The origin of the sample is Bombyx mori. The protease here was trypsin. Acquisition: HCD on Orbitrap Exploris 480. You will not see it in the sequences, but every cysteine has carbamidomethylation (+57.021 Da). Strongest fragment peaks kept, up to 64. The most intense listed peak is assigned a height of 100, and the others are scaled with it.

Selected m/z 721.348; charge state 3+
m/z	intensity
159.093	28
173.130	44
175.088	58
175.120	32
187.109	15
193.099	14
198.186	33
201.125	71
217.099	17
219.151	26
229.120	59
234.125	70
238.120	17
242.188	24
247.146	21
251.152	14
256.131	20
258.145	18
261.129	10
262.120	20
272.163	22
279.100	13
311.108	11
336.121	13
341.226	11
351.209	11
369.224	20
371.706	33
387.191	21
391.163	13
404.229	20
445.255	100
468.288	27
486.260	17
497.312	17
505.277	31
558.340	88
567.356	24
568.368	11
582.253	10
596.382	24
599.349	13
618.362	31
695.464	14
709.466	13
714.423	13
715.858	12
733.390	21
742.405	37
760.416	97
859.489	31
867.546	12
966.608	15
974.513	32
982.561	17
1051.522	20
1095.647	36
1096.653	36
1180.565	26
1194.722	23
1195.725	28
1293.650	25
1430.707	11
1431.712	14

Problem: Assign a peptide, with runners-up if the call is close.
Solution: SLAYM(ox)LSDAGYDVW(ox)LGNVR, probability 90%

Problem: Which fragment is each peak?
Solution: 159.09 imm(W); 173.13 a_2; 175.12 y_1; 201.13 b_2; 272.16 b_3; 336.12 int. GYD; 387.19 int. LSDA; 445.26 y_4; 558.34 y_5; 760.42 y_6; 859.49 y_7; 974.51 y_8

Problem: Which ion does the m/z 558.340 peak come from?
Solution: The ion observed at m/z 558.340 is y_5. It represents the last 5 residues (LGNVR), charge 1+.

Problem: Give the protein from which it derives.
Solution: Egg-specific protein (693022, Q17219), residues 257 to 275.